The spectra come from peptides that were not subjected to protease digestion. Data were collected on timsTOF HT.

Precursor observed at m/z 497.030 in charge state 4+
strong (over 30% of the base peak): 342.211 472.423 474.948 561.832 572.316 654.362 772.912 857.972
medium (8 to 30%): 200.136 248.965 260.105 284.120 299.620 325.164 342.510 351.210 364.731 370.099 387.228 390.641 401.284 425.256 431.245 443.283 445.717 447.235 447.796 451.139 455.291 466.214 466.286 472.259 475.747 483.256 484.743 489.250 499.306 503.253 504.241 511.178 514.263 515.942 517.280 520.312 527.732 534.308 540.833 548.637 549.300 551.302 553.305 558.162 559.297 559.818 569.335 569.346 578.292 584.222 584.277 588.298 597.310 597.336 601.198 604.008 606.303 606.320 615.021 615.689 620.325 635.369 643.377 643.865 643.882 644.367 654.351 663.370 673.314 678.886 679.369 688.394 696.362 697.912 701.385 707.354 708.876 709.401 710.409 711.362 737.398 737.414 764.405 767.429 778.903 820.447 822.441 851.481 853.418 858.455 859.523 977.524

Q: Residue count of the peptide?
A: It has 18 residues.

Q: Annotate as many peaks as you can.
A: 597.310 [y5], 710.409 [y6 +L], 561.832 [y9++ +KQR], 708.876 [y11++ +MY], 737.398 [y12++ +G], 772.912 [y13++ +A], 822.441 [y14++ +V], 548.637 [y14+++], 857.972 [y15++ +A], 572.316 [y15+++], 615.021 [y16+++ +K], 342.211 [b4], 569.346 [b7 +VAG], 977.524 [y8-NH3], 764.405 [y13-NH3++], 551.302 [b11-H2O++]

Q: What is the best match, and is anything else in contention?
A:
#1 AAKAVAGMYKQRLPPRPM, 0.99

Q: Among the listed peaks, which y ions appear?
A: y5, y6, y9, y11, y12, y13, y14, y15 and y16.

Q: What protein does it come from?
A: Protein PRRC1 (Prrc1, Q3UPH1), residues 426 to 443.

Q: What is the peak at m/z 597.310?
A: The peak at m/z 597.310 comes from y5, that is, the last 5 residues (PPRPM), charge 1+.

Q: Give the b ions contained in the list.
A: b4 and b7.